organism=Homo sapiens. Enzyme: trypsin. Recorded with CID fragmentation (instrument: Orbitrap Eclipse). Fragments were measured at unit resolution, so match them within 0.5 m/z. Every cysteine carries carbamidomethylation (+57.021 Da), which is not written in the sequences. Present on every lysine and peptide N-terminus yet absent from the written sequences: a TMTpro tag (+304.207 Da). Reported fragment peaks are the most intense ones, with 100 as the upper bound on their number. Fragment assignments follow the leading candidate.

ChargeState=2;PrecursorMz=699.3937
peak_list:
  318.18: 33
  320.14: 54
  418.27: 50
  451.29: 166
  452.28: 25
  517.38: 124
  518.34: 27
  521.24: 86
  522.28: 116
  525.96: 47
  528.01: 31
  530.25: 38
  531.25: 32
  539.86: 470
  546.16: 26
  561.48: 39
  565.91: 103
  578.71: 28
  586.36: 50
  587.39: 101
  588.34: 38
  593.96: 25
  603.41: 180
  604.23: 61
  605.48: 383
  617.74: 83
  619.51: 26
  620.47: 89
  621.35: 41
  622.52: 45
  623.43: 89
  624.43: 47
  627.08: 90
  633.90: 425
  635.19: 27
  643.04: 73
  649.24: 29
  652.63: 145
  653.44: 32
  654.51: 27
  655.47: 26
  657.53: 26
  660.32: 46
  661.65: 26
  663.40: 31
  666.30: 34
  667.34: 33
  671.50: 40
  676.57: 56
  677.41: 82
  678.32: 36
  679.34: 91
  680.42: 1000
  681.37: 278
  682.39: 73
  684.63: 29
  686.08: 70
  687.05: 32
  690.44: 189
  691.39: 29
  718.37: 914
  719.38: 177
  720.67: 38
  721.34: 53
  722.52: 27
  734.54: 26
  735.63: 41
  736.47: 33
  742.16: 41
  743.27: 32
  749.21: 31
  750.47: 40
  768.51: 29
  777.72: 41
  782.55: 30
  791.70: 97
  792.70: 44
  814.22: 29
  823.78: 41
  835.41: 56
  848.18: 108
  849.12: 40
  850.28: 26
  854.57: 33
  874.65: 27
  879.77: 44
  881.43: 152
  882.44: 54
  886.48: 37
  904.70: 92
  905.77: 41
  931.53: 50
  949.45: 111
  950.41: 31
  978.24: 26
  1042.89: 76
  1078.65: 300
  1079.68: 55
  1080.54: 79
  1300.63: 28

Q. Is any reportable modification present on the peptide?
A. Nope.

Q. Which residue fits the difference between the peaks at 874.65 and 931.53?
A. The spacing comes out at 56.88. That corresponds to glycine (G), residue mass 57.02.

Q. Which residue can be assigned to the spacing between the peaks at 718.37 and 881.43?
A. It works out to 163.06, which fits tyrosine (Y) (residue mass 163.06).

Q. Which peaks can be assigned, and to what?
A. 320.14: y3; 718.37: y7; 881.43: y8; 418.27: b1; 517.38: b2; 680.42: b3; 874.65: b5; 931.53: b6; 1078.65: b7; 690.44: parent-H2O++; 518.34: b2 isotope; 681.37: b3 isotope; 719.38: y7 isotope; 882.44: y8 isotope; 1079.68: b7 isotope

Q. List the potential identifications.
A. LVYPPGFMGL
Probability: 0.99

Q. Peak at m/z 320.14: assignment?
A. The peak at m/z 320.14 comes from y3, that is, the last 3 residues (MGL), charge 1+.

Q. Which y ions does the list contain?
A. y3, y7 and y8.

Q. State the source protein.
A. MICOS complex subunit MIC26 (APOO, Q9BUR5), residues 136 to 145.

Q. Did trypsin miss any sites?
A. Zero.